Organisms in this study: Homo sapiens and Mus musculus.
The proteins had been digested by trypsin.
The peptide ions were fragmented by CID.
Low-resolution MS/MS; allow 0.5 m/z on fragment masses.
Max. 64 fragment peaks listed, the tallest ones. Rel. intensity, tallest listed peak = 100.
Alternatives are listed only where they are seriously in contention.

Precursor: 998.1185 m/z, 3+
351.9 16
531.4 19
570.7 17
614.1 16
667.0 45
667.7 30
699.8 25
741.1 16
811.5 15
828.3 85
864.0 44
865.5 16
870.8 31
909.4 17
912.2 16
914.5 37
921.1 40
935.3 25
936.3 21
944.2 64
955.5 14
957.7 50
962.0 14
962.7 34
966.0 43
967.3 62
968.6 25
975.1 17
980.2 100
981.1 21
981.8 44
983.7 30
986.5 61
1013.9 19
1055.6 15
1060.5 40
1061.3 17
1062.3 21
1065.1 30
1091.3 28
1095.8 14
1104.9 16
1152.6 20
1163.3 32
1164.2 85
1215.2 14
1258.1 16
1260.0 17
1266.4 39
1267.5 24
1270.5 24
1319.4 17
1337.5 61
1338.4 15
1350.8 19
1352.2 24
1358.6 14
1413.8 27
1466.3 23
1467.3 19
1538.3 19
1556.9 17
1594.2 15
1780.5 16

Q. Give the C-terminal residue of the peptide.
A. Arginine [R].

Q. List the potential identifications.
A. (tmt)-SC(cam)HGNC(cam)DPIQQEAGGGETVVTFEDR (99%)

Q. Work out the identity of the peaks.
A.
614.1	b3+
667.0	y5+
699.8	b10++
828.3	b12++
864.0	b13++
865.5	y7+
909.4	y17-H2O++
912.2	b15-NH3++ or b15-H2O++
921.1	b15++
967.3	y18++
1013.9	b17++
1060.5	b7+
1061.3	b7+ 13C
1104.9	b19-H2O++ or y20++
1152.6	y10+ or y21-H2O++
1163.3	b20++
1266.4	y12+
1267.5	y12+ 13C
1270.5	b9+
1337.5	y13+
1352.2	b23++
1466.3	y14+
1467.3	y14+ 13C

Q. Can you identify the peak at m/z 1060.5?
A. The peak at m/z 1060.5 is b7+: the first 7 residues (SCHGNCD), charge 1+.

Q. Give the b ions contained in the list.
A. b3, b7, b9, b10, b12, b13, b15, b17, b20 and b23.